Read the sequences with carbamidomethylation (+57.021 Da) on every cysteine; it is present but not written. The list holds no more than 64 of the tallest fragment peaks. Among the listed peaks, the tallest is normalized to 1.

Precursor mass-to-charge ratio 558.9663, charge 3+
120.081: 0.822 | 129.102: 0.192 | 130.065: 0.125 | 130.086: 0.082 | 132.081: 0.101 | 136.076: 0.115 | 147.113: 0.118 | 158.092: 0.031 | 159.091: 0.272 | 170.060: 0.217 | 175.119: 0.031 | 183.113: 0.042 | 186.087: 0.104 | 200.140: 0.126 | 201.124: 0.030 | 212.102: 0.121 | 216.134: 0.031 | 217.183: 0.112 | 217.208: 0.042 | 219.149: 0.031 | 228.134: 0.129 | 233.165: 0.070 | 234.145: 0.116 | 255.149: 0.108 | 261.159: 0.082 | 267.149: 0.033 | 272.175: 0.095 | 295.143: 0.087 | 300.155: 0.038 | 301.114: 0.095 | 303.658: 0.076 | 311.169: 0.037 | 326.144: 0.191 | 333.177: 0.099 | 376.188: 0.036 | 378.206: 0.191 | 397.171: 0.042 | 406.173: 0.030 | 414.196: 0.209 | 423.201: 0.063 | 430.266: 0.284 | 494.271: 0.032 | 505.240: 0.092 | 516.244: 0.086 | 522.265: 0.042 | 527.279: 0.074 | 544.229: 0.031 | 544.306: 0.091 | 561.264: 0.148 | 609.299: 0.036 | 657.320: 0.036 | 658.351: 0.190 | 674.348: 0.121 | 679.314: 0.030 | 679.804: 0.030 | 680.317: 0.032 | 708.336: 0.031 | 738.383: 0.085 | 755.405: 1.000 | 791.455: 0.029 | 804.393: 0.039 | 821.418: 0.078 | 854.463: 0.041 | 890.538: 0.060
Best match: INADIFFVPNNPVSK - 99%
Formula: C78H119N19O22; Theoretical neutral mass: 1673.8777 Da; Precursor error: -0.4 ppm; Explained intensity: 71%; Cleavages seen: 11 of 14; Source protein: PDZ domain-containing protein (IGS65_005330, A0AAX1K0X9); Species: Streptococcus mutans; Precursor neutral mass: 1673.877 Da; Order not shown by the fragments: I1-N2, A3-D4, P12-V13
Fragment ions:
120.081: 0.822 <immonium F> | 129.102: 0.192 <y1-H2O> | 130.065: 0.125 <?> | 130.086: 0.082 <y1-NH3> | 132.081: 0.101 <?> | 136.076: 0.115 <?> | 147.113: 0.118 <y1> | 158.092: 0.031 <int(NA-CO)> | 159.091: 0.272 <?> | 170.060: 0.217 <?> | 175.119: 0.031 <?> | 183.113: 0.042 <?> | 186.087: 0.104 <int(NA)> | 200.140: 0.126 <a2> | 201.124: 0.030 <?> | 212.102: 0.121 <int(PN)> | 216.134: 0.031 <y2-H2O> | 217.183: 0.112 <?> | 217.208: 0.042 <?> | 219.149: 0.031 <?> | 228.134: 0.129 <b2> | 233.165: 0.070 <int(IF-CO)> | 234.145: 0.116 <y2> | 255.149: 0.108 <?> | 261.159: 0.082 <int(IF)> | 267.149: 0.033 <int(FF-CO)> | 272.175: 0.095 <?> | 295.143: 0.087 <int(FF)> | 300.155: 0.038 <int(ADI)> | 301.114: 0.095 <int(NAD)> | 303.658: 0.076 <?> | 311.169: 0.037 <int(VPN)> | 326.144: 0.191 <int(PNN)> | 333.177: 0.099 <?> | 376.188: 0.036 <int(DIF)> | 378.206: 0.191 <y7^2> | 397.171: 0.042 <b4-NH3> | 406.173: 0.030 <?> | 414.196: 0.209 <b4> | 423.201: 0.063 <int(PNNP)> | 430.266: 0.284 <y4> | 494.271: 0.032 <?> | 505.240: 0.092 <?> | 516.244: 0.086 <?> | 522.265: 0.042 <int(PNNPV)> | 527.279: 0.074 <b5> | 544.229: 0.031 <?> | 544.306: 0.091 <y5> | 561.264: 0.148 <?> | 609.299: 0.036 <int(PNNPVS)> | 657.320: 0.036 <b6-NH3> | 658.351: 0.190 <y6> | 674.348: 0.121 <b6> | 679.314: 0.030 <?> | 679.804: 0.030 <?> | 680.317: 0.032 <?> | 708.336: 0.031 <?> | 738.383: 0.085 <y7-NH3> | 755.405: 1.000 <y7> | 791.455: 0.029 <?> | 804.393: 0.039 <b7-NH3> | 821.418: 0.078 <b7> | 854.463: 0.041 <y8> | 890.538: 0.060 <?>

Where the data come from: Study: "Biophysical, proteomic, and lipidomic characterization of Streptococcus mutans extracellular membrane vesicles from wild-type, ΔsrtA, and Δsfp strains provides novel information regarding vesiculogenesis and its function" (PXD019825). In terms of species, the sample is from Streptococcus mutans serotype C. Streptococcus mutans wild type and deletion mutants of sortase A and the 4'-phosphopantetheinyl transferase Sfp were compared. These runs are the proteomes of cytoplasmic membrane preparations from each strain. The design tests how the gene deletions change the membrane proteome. Protein cleavage by trypsin. Measured on Q Exactive HF.